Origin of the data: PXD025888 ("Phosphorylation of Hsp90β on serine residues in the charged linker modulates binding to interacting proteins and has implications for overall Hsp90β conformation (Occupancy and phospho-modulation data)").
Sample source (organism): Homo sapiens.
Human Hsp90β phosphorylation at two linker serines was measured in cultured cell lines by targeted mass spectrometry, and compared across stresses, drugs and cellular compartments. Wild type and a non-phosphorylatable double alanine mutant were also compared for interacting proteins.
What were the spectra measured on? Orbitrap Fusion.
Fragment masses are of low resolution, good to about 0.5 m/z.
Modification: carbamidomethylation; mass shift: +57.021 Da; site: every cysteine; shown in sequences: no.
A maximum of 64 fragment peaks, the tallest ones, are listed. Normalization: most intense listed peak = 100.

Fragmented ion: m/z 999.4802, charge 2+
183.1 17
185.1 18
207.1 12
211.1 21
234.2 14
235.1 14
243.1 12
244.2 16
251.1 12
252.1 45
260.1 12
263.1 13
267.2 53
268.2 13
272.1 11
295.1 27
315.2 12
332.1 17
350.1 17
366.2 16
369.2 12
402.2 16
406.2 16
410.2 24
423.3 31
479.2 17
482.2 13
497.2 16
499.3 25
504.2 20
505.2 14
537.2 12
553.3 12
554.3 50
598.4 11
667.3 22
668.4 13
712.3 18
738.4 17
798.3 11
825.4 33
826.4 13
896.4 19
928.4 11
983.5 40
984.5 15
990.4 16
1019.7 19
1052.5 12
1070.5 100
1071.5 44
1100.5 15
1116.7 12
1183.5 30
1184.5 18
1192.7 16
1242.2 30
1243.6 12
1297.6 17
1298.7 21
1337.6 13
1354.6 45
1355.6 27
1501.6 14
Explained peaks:
1070.5 y11+
267.2 a2+
554.3 y5+
1354.6 y14+
252.1 y2+
1071.5 y11+ isotope
983.5 y10+
825.4 y8+
423.3 y4+
1183.5 y12+
1355.6 y14+ isotope
295.1 b2+
410.2 b3+
667.3 y6+
896.4 y9+
1184.5 y12+ isotope
738.4 y7+
1297.6 y13+
479.2 b4-H2O+
497.2 b4+
990.4 precursor-H2O++
406.2 y4-NH3+
366.2 y3+
984.5 y10+ isotope
235.1 y2-NH3+
234.2 y2-H2O+
1501.6 y15+
826.4 y8+ isotope
1243.6 b12-NH3+
537.2 y5-NH3+
1052.5 y11-H2O+
928.4 b8+
798.3 b7-NH3+
Likeliest peptide: FFDSFGNLSSASAIMGNPK[+8.0142]
Conf.: almost certain, 99%
Modifications: a heavy SILAC label on K19; Calculated mass: 1996.9444 Da; Precursor mass error: +0.7 ppm